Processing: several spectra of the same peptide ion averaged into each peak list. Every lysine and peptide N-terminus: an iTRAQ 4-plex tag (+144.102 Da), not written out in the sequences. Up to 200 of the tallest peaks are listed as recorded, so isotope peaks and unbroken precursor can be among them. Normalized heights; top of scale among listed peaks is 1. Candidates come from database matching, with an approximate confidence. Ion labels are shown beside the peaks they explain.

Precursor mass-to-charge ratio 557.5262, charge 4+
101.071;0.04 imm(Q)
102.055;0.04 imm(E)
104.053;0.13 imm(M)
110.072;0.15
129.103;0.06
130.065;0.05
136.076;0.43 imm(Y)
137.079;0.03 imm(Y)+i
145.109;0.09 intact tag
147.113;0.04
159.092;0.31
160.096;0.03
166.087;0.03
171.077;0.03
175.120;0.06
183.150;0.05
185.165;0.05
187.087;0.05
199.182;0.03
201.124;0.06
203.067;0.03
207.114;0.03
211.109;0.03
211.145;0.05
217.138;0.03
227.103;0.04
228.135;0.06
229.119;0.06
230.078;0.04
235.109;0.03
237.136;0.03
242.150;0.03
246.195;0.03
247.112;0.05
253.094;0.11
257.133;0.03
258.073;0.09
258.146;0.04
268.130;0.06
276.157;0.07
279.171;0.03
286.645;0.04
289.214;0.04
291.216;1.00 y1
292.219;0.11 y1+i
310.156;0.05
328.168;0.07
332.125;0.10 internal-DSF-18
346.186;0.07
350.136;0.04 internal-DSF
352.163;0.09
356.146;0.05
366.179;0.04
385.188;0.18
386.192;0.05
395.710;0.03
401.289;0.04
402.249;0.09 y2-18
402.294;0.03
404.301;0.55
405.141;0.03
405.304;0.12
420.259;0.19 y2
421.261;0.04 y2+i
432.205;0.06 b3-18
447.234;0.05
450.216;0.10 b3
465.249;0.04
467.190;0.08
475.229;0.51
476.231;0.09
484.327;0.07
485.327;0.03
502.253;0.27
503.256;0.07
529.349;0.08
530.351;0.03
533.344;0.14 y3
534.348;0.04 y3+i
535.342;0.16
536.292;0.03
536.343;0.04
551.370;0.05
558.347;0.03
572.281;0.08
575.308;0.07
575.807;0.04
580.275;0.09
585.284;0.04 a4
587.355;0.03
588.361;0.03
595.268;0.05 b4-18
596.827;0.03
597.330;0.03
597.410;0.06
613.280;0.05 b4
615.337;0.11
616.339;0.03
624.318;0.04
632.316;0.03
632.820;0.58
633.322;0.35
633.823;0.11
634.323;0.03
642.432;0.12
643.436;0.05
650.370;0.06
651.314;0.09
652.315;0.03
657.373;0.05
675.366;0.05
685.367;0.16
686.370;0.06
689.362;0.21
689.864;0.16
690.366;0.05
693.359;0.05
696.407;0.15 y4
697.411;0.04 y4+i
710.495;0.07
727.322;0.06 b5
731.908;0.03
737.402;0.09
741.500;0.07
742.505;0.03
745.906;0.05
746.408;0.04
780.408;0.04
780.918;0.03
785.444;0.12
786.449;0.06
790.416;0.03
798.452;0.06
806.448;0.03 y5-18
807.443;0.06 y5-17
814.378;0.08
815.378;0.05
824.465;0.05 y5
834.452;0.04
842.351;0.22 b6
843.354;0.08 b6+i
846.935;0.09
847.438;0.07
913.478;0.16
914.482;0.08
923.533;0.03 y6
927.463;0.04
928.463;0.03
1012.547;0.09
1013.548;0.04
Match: MSSYNDIDSFVQYLEK
Estimated confidence: almost certain
Mods: only the fixed ones
Chemical formula: C94[13C]6H151N21[15N]2O32S
Monoisotopic mass: 2226.0758 Da
Matched intensity: 27%

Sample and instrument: Source organism: Plasmodium falciparum. Acquired with HCD fragmentation.